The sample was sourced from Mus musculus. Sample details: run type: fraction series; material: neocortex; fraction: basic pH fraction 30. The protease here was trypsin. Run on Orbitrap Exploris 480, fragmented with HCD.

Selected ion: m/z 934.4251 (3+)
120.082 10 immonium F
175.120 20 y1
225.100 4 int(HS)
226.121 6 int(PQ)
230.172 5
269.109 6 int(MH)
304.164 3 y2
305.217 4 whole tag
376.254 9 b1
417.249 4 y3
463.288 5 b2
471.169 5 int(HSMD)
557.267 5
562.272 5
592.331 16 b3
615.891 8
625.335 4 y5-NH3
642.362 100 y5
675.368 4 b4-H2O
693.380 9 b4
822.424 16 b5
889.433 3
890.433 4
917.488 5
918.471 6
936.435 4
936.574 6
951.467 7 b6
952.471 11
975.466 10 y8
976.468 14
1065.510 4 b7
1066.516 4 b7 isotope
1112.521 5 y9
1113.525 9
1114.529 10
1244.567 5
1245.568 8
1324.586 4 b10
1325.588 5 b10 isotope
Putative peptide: (tmtpro)-ASETEENGSDSFMHSMDPQLER (confidence 99%)
Modifications: a TMTpro tag on the N-terminus
Formula: C108[13C]7H178N30[15N]2O45S2
Calculated monoisotopic mass: 2800.2241 Da
Share of listed intensity explained: 71%
From protein: Dynamin-1 (Dnm1, P39053)
Protein positions: 636-657
Protein's organism: Mus musculus
Order not fixed by the main ion series: G8-D10, S11-M13, S15-D17, P18-Q19